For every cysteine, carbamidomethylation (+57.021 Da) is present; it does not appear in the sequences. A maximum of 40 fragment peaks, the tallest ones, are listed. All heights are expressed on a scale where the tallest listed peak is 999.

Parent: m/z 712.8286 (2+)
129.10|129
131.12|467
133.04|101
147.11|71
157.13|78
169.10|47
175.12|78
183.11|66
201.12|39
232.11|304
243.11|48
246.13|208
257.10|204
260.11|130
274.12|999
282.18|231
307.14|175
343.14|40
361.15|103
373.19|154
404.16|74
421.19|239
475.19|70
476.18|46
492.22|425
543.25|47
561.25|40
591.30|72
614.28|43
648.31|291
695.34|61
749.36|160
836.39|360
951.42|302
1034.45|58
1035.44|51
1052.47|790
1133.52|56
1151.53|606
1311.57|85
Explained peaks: 147.11 = y1+ +K, 307.14 = y2+ +C, 421.19 = y3+ +N, 492.22 = y4+ +A, 648.31 = y6+ +GV, 749.36 = y7+ +T, 836.39 = y8+ +S, 951.42 = y9+ +D, 1052.47 = y10+ +T, 1151.53 = y11+ +V, 1311.57 = y12+ +C, 274.12 = b2+ +IC, 373.19 = b3+ +V, 129.10 = y1-H2O+, 404.16 = y3-NH3+, 475.19 = y4-NH3+, 1034.45 = y10-H2O+, 1035.44 = y10-NH3+, 1133.52 = y11-H2O+, 246.13 = a2+, 183.11 = internal VT-H2O, 201.12 = internal VT, 232.11 = internal CV-CO, 260.11 = internal CV, 343.14 = internal CVT-H2O, 361.15 = internal CVT, 476.18 = internal CVTD, 133.04 = C(cam) immonium
Interpretation: ICVTDSTGVANCK
Probability correct: 99%
PTMs: only the fixed ones | Calculated mass: 1423.6436 Da | Mass error: -0.6 ppm | Intensity explained: 81% | Bonds covered: 11 of 12 | Measured neutral mass: 1423.643 Da | Residues whose order the peaks leave open: G8-V9

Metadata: Sample from Mus musculus. Sample details: genotype: wild type; material: kidney; extract: integral membrane fraction (carbonate-extracted); time: adult. Protein cleavage by trypsin.